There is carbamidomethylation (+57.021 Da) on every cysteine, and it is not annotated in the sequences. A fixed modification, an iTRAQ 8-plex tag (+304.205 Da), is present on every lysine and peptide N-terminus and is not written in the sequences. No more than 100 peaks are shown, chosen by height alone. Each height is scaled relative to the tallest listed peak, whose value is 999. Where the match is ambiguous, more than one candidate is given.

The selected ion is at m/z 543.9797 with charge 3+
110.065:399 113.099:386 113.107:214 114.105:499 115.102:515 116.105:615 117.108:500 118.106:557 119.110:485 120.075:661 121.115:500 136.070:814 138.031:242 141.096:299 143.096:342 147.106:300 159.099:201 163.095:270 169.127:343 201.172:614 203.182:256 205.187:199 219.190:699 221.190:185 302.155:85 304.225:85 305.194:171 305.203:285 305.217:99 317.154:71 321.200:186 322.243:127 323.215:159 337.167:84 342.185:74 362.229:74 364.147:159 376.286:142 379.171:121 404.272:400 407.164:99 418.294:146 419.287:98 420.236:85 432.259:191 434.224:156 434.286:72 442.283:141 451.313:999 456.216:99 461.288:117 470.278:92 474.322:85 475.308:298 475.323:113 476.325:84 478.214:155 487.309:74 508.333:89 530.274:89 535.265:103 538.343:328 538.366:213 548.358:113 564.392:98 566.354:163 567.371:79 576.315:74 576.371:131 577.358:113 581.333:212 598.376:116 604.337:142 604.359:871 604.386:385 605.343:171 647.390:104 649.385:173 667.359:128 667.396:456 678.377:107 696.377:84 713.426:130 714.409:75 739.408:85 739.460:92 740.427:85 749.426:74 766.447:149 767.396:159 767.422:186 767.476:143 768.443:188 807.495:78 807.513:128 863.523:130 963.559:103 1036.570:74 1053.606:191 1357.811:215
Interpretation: VAEYPVESK [near certain]
PTMs: only the fixed ones; Formula: C60[13C]14H120N16[15N]2O22; Monoisotopic mass: 1628.9235 Da; Error: -3.8 ppm; Bonds covered: 8 of 8; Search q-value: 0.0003; Measured neutral mass: 1628.917 Da
What each peak is: reporter (113.107), reporter (114.105), reporter (115.102), reporter (116.105), reporter (117.108), reporter (118.106), reporter (119.110), reporter (121.115), int. AEY (364.147), a1 (376.286), b1 (404.272), y5(2+) (432.259), y1-17 (434.286), y1 (451.313), b2 (475.323), y2 (538.343), a3 (576.371), b3 (604.359), y3-18 (649.385), y3 (667.396), b4-18 (749.426), y4 (766.447), b4 (767.422), y5 (863.523), b6 (963.559)

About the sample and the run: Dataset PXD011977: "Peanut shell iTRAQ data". Source organism: Arachis hypogaea. Recorded for this sample: run type: fraction series; material: shell; extract: high-pH reversed-phase peptide fraction; itraq channels: mixed treatment conditions. Peptides were generated by digestion with trypsin. Instrument = TripleTOF 5600.